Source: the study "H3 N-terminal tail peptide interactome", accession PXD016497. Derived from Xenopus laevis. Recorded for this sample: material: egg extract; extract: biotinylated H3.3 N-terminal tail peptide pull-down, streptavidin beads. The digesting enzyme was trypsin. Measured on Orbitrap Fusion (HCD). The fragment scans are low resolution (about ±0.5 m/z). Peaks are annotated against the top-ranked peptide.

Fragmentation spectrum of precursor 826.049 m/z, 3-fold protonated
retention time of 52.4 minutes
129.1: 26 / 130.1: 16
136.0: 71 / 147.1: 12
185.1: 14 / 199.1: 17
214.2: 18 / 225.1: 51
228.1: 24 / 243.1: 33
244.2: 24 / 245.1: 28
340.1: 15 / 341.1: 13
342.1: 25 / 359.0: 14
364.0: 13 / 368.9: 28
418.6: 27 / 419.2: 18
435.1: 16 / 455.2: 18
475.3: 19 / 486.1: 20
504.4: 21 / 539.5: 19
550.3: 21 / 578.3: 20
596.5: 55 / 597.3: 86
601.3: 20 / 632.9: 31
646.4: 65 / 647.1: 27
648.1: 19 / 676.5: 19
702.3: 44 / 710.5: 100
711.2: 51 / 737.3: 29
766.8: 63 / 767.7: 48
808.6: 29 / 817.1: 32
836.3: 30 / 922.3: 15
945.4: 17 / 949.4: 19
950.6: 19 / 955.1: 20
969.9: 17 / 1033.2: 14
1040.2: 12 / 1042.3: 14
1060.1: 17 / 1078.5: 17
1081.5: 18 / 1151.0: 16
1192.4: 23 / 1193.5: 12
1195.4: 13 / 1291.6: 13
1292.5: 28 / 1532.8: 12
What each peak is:
* 504.4 = y(4)
* 1195.4 = y(19)++
* 225.1 = b(2) +SH
* 737.3 = b(6)
* 836.3 = b(7) +V
* 418.6 = b(7)++
* 949.4 = b(8) +L
* 475.3 = b(8)++
* 1078.5 = b(9) +E
* 1192.4 = b(10) +N
* 596.5 = b(10)++
* 1291.6 = b(11) +V
* 646.4 = b(11)++
* 710.5 = b(12)++ +Q
* 1532.8 = b(13) +L
* 766.8 = b(13)++
* 245.1 = y(2)-NH3
* 359.0 = y(3)-NH3
* 601.3 = y(5)-NH3
* 486.1 = b(4) or y(4)-H2O
* 136.0 = imm(Y)
* 1193.5 = b(10) M+1
Putative IDs:
#1 SHFNNHVLENVQLYYNQNNE 99%
Theoretical neutral mass: 2475.1203 Da
Matched intensity: 42%
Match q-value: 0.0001
Precursor neutral mass: 2475.125 Da